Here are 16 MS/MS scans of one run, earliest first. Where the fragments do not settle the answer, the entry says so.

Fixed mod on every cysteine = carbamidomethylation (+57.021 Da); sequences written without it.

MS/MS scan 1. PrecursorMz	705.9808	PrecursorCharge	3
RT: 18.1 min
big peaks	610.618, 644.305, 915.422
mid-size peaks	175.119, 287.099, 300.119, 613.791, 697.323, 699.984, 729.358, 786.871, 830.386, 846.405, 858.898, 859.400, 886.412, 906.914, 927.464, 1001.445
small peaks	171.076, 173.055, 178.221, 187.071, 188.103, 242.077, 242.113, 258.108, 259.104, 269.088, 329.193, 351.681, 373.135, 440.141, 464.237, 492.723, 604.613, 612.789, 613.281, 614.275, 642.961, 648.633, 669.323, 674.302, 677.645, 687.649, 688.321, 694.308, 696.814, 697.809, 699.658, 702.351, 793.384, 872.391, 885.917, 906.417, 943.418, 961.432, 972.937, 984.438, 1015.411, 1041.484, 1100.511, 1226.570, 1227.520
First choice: DGNP(+15.99)GSDGLP(+15.99)GRDGSP(+15.99)GGKGDR
Confidence in the match: moderate
Ions assigned: 171.08: int. P(+15.99)G, 173.06: b2, 175.12: y1, 258.11: int. P(+15.99)GS, 259.10: a3, 269.09: b3-H2O, 287.10: b3, 351.68: y7^2+, 373.14: int. P(+15.99)GSD, 440.14: b5-NH3, 610.62: y19^3+, 644.31: y13^2+, 648.63: y20^3+, 699.98: p-H2O^3+, 702.35: y7, 729.36: y15^2+, 786.87: y16^2+, 830.39: y17^2+, 846.41: y9, 858.90: y18^2+, 859.40: y18^2+ isotope, 906.42: y19-H2O^2+, 906.91: y19-NH3^2+, 915.42: y19^2+, 943.42: y10-H2O, 961.43: y10, 1100.51: y11-NH3

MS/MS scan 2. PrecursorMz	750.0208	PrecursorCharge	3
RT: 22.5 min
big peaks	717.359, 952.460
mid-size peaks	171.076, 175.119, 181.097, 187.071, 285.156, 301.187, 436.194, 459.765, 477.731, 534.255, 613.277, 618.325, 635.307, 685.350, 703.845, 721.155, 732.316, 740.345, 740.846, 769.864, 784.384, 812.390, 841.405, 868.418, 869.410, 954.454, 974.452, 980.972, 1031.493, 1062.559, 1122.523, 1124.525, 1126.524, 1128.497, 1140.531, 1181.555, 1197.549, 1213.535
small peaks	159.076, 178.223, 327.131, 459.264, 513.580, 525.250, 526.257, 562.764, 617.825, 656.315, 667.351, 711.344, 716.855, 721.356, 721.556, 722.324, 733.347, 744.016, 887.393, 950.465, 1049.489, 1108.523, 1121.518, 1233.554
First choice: GETGPAGRP(+15.99)GEVGP(+15.99)P(+15.99)GPP(+15.99)GP(+15.99)AGEK
Confidence in the match: very low
Not ruled out: GETGPAGRP(+15.99)GEVGP(+15.99)P(+15.99)GP(+15.99)P(+15.99)GPAGEK, very low
Ions assigned, taking the likeliest candidate: 159.08: a2, 187.07: b2, 327.13: b4-H2O, 477.73: y10^2+, 525.25: y11-H2O^2+, 534.26: y11^2+, 744.02: p-H2O^3+, 784.38: y8, 841.41: y9, 868.42: y18^2+, 952.46: y20^2+, 954.45: y10, 980.97: y21^2+, 1031.49: y22^2+, 1049.49: y11-H2O, 1124.53: b12, 1181.56: b13

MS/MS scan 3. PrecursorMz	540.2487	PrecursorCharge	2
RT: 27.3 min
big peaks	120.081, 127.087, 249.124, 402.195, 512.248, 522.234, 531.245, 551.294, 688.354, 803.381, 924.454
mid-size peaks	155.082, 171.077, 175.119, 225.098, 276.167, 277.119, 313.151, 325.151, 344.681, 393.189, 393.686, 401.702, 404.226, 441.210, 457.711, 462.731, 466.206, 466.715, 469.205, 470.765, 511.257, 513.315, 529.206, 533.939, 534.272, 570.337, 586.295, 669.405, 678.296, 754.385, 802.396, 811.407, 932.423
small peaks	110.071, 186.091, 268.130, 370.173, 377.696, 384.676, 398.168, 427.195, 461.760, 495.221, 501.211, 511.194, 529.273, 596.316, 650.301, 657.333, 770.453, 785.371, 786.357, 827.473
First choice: FEN(+0.98)HFQTR
Confidence in the match: very high
Modifications: deamidation on N3
Calculated mass: 1078.4832 Da
Precursor error: -0.3 ppm
Intensity explained: 52%
Ions assigned: 110.07: Imm-H, 120.08: Imm-F, 175.12: y1, 249.12: a2, 276.17: y2, 277.12: b2, 344.68: y5^2+, 393.19: y6-H2O^2+, 402.20: y6^2+, 404.23: y3, 457.71: y7-H2O^2+, 466.72: y7^2+, 501.21: a4, 511.19: b4-H2O, 529.21: b4, 531.25: p-H2O^2+, 534.27: y4-NH3, 551.29: y4, 688.35: y5, 785.37: y6-H2O, 786.36: y6-NH3, 803.38: y6, 932.42: y7

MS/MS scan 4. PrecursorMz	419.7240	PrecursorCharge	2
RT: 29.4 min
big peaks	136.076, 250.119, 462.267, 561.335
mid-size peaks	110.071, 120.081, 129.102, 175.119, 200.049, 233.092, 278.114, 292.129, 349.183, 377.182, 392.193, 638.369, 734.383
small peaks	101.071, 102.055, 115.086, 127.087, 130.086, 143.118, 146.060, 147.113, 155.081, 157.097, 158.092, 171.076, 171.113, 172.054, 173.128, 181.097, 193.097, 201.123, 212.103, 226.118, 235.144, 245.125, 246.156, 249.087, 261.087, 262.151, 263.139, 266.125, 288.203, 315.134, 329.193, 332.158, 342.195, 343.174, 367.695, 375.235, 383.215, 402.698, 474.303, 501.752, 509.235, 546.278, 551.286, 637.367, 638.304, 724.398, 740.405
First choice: NYVISSR
Confidence in the match: very high
Modifications: none
Calculated mass: 837.4345 Da
Precursor error: -1.2 ppm
Intensity explained: 59%
Ions assigned: 136.08: Imm-Y, 158.09: y1-NH3, 173.13: int. IS-CO, 175.12: y1, 201.12: int. IS, 235.14: int. YV-CO, 245.13: y2-NH3, 250.12: a2, 261.09: b2-NH3, 262.15: y2, 263.14: int. YV, 278.11: b2, 332.16: y3-NH3, 349.18: y3, 377.18: b3, 462.27: y4, 561.34: y5, 724.40: y6

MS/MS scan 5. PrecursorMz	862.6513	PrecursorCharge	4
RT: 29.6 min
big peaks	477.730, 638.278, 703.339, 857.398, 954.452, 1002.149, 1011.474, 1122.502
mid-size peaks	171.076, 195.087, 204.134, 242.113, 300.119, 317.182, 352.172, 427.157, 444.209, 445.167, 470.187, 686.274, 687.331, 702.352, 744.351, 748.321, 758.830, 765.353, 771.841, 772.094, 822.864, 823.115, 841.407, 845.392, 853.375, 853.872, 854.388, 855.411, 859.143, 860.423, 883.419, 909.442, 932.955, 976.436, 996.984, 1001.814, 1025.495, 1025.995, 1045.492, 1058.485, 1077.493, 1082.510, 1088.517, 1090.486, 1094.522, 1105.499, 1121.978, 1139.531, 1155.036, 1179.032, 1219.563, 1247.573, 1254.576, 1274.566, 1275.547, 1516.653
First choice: none found

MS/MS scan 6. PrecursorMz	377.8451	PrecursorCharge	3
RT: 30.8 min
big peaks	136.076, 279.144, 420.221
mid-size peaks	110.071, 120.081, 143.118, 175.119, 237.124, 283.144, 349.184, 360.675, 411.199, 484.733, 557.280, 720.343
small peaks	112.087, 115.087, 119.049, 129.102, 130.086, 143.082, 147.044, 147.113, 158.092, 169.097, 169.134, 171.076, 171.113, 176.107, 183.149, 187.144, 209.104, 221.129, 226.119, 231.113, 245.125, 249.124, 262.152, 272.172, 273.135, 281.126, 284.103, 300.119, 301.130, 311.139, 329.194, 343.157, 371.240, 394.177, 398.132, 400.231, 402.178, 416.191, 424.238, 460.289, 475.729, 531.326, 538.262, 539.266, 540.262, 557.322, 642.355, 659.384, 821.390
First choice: YFTYHASSR
Confidence in the match: very high
Modifications: none
Calculated mass: 1130.5145 Da
Precursor error: -0.9 ppm
Intensity explained: 76%
Ions assigned: 110.07: Imm-H, 112.09: Imm-R-NH3, 120.08: Imm-F, 136.08: Imm-Y, 158.09: y1-NH3, 175.12: y1, 209.10: int. HA, 221.13: int. FT-CO, 231.11: int. FT-H2O, 245.13: y2-NH3, 249.12: int. FT, 262.15: y2, 273.14: int. YH-CO, 279.14: y5^2+, 283.14: a2, 301.13: int. YH, 311.14: b2, 349.18: y3, 360.68: y6^2+, 394.18: b3-H2O, 402.18: int. TYH, 411.20: y7^2+, 420.22: y4, 475.73: y8-H2O^2+, 484.73: y8^2+, 539.27: y5-H2O, 557.28: y5, 720.34: y6, 821.39: y7

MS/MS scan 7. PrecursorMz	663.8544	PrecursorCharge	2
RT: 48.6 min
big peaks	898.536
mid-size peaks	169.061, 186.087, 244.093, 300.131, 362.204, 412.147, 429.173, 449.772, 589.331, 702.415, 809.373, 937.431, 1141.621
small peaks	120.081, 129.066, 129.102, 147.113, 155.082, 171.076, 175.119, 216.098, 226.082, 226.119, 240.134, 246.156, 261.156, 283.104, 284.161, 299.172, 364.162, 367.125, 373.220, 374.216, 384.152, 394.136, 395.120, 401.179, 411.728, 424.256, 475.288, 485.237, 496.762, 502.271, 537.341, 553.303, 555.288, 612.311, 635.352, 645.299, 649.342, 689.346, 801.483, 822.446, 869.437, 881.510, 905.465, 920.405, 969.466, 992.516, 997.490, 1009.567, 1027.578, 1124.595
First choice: GQNQ(+0.98)PVLNITNK
Confidence in the match: very high
Modifications: deamidation on Q4
Calculated mass: 1325.6939 Da
Precursor error: +0.2 ppm
Intensity explained: 61%
Ions assigned: 129.10: y1-H2O, 147.11: y1, 169.06: b2-NH3, 186.09: b2, 216.10: int. TN, 244.09: int. NQ(+0.98), 261.16: y2, 283.10: b3-NH3, 300.13: b3, 362.20: y3, 401.18: a4, 412.15: b4-NH3, 424.26: int. PVLN, 429.17: b4, 449.77: y8^2+, 475.29: y4, 537.34: int. PVLNI, 589.33: y5, 702.42: y6, 801.48: y7, 881.51: y8-NH3, 898.54: y8, 1009.57: y9-H2O, 1027.58: y9, 1124.60: y10-NH3, 1141.62: y10

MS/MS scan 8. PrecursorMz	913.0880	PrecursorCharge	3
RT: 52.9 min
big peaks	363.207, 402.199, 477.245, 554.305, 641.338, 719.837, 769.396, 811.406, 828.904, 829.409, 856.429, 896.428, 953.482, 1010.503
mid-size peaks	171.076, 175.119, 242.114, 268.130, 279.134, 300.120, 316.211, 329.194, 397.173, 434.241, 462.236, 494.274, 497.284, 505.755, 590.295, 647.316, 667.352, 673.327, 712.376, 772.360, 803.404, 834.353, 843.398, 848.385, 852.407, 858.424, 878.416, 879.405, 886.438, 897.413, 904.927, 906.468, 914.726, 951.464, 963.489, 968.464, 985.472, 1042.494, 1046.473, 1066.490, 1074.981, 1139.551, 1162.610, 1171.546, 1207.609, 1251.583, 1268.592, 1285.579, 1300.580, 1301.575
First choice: unidentified

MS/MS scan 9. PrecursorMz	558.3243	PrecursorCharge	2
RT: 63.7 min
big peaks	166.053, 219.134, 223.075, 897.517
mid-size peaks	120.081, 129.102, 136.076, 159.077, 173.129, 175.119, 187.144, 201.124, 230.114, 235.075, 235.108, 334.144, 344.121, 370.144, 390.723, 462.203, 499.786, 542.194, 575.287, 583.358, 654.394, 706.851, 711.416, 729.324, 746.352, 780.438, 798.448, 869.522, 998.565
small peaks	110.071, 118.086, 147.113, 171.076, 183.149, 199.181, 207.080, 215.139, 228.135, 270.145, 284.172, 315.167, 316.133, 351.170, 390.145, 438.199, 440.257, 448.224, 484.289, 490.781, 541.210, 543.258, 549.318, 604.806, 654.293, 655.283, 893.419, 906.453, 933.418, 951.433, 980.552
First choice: RLDVVAGSVTV
Confidence in the match: very high
Modifications: none
Calculated mass: 1114.6346 Da
Precursor error: -0.5 ppm
Intensity explained: 35%
Ions assigned: 118.09: y1, 201.12: y2-H2O, 219.13: y2, 228.14: int. VAG, 315.17: int. VAGS, 390.72: b8-H2O^2+, 440.26: b9-H2O^2+, 484.29: b4, 490.78: b10-H2O^2+, 499.79: b10^2+, 549.32: p-H2O^2+, 583.36: b5, 654.39: b6, 711.42: b7, 780.44: b8-H2O, 798.45: b8, 869.52: a9, 897.52: b9, 980.55: b10-H2O, 998.57: b10

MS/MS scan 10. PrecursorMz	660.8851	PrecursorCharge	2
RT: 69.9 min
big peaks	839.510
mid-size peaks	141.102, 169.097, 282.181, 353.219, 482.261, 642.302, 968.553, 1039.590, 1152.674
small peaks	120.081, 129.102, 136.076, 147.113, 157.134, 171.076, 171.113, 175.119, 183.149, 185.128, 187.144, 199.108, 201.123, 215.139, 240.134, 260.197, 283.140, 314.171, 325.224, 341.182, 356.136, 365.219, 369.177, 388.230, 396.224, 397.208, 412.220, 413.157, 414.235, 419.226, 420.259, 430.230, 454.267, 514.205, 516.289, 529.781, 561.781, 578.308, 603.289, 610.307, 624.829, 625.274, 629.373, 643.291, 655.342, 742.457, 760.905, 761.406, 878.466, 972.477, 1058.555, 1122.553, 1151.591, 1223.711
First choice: PALAEPLIQNVR
Confidence in the match: very high
Modifications: none
Calculated mass: 1319.7561 Da
Precursor error: -0.4 ppm
Intensity explained: 66%
Ions assigned: 141.10: a2, 157.13: int. AL-CO, 169.10: b2, 175.12: y1, 185.13: int. AL, 282.18: b3, 314.17: int. LAE, 325.22: a4, 353.22: b4, 388.23: y3, 420.26: y7^2+, 454.27: a5, 482.26: b5, 516.29: y4, 629.37: y5, 742.46: y6, 839.51: y7, 968.55: y8, 1039.59: y9, 1152.67: y10, 1223.71: y11

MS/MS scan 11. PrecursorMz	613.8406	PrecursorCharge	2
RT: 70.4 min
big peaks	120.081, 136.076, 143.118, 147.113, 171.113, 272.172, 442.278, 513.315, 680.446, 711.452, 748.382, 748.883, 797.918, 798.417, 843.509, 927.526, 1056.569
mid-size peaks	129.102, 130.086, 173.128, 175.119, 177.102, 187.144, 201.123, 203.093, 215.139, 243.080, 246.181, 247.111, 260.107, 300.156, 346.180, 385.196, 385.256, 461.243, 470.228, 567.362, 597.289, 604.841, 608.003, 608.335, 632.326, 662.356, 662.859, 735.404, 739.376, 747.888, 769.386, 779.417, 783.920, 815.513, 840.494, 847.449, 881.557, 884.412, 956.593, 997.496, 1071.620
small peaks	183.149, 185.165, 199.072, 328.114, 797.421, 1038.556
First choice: GIESEVVAGIPR
Confidence in the match: very high
Modifications: none
Calculated mass: 1225.6667 Da
Precursor error: -0.0 ppm
Intensity explained: 35%
Ions assigned: 143.12: a2, 171.11: b2, 175.12: y1, 272.17: y2, 300.16: b3, 385.26: y3, 442.28: y4, 513.32: y5, 597.29: b6-H2O, 604.84: p-H2O^2+, 711.45: y7, 840.49: y8, 927.53: y9, 1038.56: y10-H2O, 1056.57: y10

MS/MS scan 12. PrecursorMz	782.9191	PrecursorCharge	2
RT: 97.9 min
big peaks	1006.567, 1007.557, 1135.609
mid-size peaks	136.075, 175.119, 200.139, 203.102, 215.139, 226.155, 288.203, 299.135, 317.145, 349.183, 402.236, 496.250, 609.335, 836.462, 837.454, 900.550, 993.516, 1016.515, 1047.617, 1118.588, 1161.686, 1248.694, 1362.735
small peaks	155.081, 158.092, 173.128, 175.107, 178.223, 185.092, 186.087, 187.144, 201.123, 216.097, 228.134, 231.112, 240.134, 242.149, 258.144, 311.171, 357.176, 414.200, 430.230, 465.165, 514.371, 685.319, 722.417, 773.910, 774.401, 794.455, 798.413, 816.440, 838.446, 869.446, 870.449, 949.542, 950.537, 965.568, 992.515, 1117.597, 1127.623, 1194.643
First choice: TTNIQ(+0.98)GINLLFSSR
Confidence in the match: moderate
Not ruled out: TTNIQGIN(+0.98)LLFSSR, very low
Ions assigned, taking the likeliest candidate: 158.09: y1-NH3, 175.11: a2, 175.12: y1, 185.09: b2-H2O, 200.14: int. NI-CO, 203.10: b2, 216.10: int. TN, 228.13: int. NI, 299.14: b3-H2O, 317.15: b3, 349.18: y3, 357.18: int. NIQ(+0.98), 402.24: a4, 414.20: int. NIQ(+0.98)G, 430.23: b4, 496.25: y4, 609.34: y5, 722.42: y6, 773.91: p-H2O^2+, 774.40: p-NH3^2+, 836.46: y7, 949.54: y8, 950.54: y8 isotope, 1006.57: y9, 1117.60: y10-H2O, 1118.59: y10-NH3, 1135.61: y10, 1248.69: y11, 1362.74: y12

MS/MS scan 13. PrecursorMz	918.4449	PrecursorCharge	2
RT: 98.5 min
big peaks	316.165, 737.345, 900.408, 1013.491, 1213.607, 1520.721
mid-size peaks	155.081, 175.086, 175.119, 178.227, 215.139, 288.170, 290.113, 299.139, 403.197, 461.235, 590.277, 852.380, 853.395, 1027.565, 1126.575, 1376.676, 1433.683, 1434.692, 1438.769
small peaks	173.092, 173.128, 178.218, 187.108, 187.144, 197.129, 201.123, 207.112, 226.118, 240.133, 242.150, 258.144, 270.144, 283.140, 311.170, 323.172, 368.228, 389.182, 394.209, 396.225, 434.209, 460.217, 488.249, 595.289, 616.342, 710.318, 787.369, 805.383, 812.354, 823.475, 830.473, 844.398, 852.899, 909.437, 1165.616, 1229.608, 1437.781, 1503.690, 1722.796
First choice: LW(+15.99)SGYSLLYFEGQEK
Confidence in the match: high
Modifications: oxidation on W2
Calculated mass: 1834.8778 Da
Precursor error: -1.4 ppm
Intensity explained: 65%
Ions assigned: 173.13: int. SL-CO, 201.12: int. SL, 258.14: y2-H2O, 288.17: a2, 290.11: int. W(+15.99)S, 316.17: b2, 403.20: b3, 460.22: b4, 461.24: y4, 590.28: y5, 710.32: b6, 737.35: y6, 805.38: b7-H2O, 852.90: y14-H2O^2+, 853.40: y14-NH3^2+, 900.41: y7, 909.44: p-H2O^2+, 1013.49: y8, 1126.58: y9, 1213.61: y10, 1376.68: y11, 1433.68: y12, 1434.69: y12 isotope, 1503.69: y13-NH3, 1520.72: y13, 1722.80: y14

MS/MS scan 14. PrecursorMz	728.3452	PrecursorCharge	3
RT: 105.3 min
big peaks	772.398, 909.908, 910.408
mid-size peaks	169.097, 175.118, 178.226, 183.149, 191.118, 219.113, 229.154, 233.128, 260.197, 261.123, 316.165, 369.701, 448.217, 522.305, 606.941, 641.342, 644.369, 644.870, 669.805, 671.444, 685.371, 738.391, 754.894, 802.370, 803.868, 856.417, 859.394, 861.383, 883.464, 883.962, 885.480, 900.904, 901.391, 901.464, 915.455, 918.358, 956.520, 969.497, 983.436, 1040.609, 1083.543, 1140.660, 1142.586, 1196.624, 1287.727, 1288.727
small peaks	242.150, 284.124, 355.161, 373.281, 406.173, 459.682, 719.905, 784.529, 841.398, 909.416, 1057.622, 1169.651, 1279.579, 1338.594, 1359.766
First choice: FAFPNGRNDFDYPTFFAR as its M+1 isotope
Confidence in the match: low
Not ruled out: FAFPNGRN(+0.98)DFDYPTFFAR, very low
Ions assigned, taking the likeliest candidate: 175.12: y1, 191.12: a2, 219.11: b2, 369.70: y6^2+, 641.34: y5, 738.39: y6, 772.40: b7-H2O, 901.46: y7

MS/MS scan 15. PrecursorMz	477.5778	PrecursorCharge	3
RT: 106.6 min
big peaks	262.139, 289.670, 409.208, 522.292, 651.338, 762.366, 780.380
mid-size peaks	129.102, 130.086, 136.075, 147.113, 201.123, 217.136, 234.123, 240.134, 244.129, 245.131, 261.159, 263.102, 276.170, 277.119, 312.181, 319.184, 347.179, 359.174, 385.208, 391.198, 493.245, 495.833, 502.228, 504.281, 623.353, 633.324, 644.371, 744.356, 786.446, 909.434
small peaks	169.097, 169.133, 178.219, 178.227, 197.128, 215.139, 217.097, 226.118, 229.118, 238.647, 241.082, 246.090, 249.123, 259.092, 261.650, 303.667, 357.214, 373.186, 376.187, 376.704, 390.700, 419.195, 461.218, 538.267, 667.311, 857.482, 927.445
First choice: FKDIFQ(+0.98)EIFDK
Confidence in the match: very high
Modifications: deamidation on Q6
Calculated mass: 1429.7129 Da
Precursor error: -1.0 ppm
Intensity explained: 49%
Ions assigned: 129.10: y1-H2O, 130.09: y1-NH3, 147.11: y1, 201.12: int. DI-CO, 229.12: int. DI, 241.08: int. Q(+0.98)E-H2O, 244.13: y2-H2O, 249.12: int. FQ(+0.98)-CO, 259.09: int. Q(+0.98)E, 261.16: int. IF, 261.65: y4^2+, 262.14: y2, 263.10: int. FD, 276.17: b2, 277.12: int. FQ(+0.98), 357.21: int. KDI, 373.19: b3-H2O, 376.19: int. DIF, 390.70: b6^2+, 391.20: b3, 409.21: y3, 504.28: b4, 522.29: y4, 633.32: y5-H2O, 762.37: y6-H2O, 909.43: b7, 927.45: y7

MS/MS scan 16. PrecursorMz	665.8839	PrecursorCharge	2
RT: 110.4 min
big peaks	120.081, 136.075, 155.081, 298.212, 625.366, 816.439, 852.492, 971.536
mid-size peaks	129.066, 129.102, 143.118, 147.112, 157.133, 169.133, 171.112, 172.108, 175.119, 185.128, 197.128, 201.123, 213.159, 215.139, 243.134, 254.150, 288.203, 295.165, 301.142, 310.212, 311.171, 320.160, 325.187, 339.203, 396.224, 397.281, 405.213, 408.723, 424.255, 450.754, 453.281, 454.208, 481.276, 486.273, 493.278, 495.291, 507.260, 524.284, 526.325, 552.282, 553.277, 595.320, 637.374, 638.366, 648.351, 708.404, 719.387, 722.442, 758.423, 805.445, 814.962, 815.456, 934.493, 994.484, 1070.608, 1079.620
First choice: ALLVEPVINSYL
Confidence in the match: high
Modifications: none
Calculated mass: 1329.7544 Da
Precursor error: -0.9 ppm
Intensity explained: 17%
Ions assigned: 136.08: Imm-Y, 157.13: a2, 185.13: b2, 295.17: y2, 298.21: b3, 397.28: b4, 526.33: b5, 722.44: b7, 805.45: y7, 934.49: y8

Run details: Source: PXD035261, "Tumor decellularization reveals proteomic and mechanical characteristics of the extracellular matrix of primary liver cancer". The sample comes from Homo sapiens. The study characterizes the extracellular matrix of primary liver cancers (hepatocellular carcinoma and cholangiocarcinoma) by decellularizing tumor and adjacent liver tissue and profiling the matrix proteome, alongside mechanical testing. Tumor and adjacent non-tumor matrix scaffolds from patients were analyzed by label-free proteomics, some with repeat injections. The protease used was trypsin. These are HCD spectra acquired on Orbitrap Fusion Lumos.